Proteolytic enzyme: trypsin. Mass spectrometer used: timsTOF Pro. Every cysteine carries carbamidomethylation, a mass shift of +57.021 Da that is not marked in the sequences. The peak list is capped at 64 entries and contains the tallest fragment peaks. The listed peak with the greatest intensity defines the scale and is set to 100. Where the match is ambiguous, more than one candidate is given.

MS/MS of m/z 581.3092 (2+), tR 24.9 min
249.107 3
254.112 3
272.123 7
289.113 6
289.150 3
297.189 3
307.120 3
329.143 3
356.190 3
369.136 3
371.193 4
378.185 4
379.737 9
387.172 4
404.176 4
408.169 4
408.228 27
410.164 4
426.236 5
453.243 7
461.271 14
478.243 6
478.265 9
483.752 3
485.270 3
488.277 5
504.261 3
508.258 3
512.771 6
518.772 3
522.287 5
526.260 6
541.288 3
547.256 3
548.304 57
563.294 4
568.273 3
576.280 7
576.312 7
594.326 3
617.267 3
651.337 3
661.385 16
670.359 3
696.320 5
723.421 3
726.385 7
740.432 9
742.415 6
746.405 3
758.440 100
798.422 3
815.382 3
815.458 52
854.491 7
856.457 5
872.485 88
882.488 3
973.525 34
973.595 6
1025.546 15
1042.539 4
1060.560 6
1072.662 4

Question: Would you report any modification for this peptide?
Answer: The answer is no.

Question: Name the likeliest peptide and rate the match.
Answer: {"TSTGGPLSNSLK": "confident"}

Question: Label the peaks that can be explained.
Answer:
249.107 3 none
254.112 3 none
272.123 7 b3-H2O
289.113 6 internal SNS
289.150 3 none
297.189 3 none
307.120 3 none
329.143 3 b4-H2O
356.190 3 none
369.136 3 none
371.193 4 none
378.185 4 none
379.737 9 none
387.172 4 none
404.176 4 b5
408.169 4 none
408.228 27 y8(2+)
410.164 4 none
426.236 5 none
453.243 7 none
461.271 14 y4
478.243 6 none
478.265 9 y10-H2O(2+)
483.752 3 none
485.270 3 none
488.277 5 none
504.261 3 none
508.258 3 none
512.771 6 none
518.772 3 none
522.287 5 none
526.260 6 none
541.288 3 none
547.256 3 none
548.304 57 y5
563.294 4 none
568.273 3 none
576.280 7 none
576.312 7 none
594.326 3 none
617.267 3 none
651.337 3 none
661.385 16 y6
670.359 3 none
696.320 5 none
723.421 3 none
726.385 7 none
740.432 9 y7-H2O
742.415 6 none
746.405 3 none
758.440 100 y7
798.422 3 y8-NH3
815.382 3 b9
815.458 52 y8
854.491 7 none
856.457 5 none
872.485 88 y9
882.488 3 none
973.525 34 y10
973.595 6 none
1025.546 15 none
1042.539 4 y11-H2O
1060.560 6 y11
1072.662 4 none